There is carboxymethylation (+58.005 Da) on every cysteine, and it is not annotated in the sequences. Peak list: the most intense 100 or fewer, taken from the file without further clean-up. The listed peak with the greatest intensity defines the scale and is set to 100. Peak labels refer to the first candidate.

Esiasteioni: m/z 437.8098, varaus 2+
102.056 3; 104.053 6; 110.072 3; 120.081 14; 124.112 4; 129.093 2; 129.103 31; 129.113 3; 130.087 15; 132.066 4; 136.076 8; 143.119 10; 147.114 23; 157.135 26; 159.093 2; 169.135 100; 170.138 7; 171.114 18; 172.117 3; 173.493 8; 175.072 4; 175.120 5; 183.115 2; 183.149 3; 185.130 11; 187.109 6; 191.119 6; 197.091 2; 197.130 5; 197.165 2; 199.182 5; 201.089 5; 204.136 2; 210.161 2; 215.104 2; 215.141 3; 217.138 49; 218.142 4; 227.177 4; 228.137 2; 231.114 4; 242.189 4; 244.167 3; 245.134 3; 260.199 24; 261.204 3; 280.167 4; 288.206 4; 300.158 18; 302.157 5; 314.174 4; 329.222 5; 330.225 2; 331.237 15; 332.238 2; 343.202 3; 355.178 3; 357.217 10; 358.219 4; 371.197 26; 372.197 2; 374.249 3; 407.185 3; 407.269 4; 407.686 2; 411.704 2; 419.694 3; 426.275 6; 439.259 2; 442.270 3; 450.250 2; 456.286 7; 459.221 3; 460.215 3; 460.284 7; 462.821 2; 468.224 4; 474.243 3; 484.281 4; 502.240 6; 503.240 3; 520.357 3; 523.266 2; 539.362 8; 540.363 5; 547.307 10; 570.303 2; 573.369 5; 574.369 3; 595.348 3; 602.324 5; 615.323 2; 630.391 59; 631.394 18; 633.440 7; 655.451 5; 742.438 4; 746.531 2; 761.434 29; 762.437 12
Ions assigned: 120.08 = imm. F, 129.10 = y1-18, 130.09 = y1-17, 147.11 = y1, 242.19 = b2, 260.20 = y2, 261.20 = y2 13C, 407.27 = y3, 520.36 = y4, 633.44 = y5, 746.53 = y6
Call: KLLLFLK, 90%
Chemical formula: C45H79N9O8 | Mass error: -0.1 ppm | Cleavages seen: 6 of 6 | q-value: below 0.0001 | Measured neutral mass: 873.605 Da | Residues whose order the peaks leave open: none
Likely also present: LMGLEALK [z=2] - 245.13 = b2, 302.16 = b3, 331.24 = y3, 460.28 = y4, 573.37 = y5, 615.32 = b6, 630.39 = y6, 761.43 = y7

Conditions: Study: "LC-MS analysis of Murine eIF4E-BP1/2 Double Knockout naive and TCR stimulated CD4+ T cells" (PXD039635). Sample from Mus musculus. The protease here was trypsin. Source instrument: Orbitrap Fusion.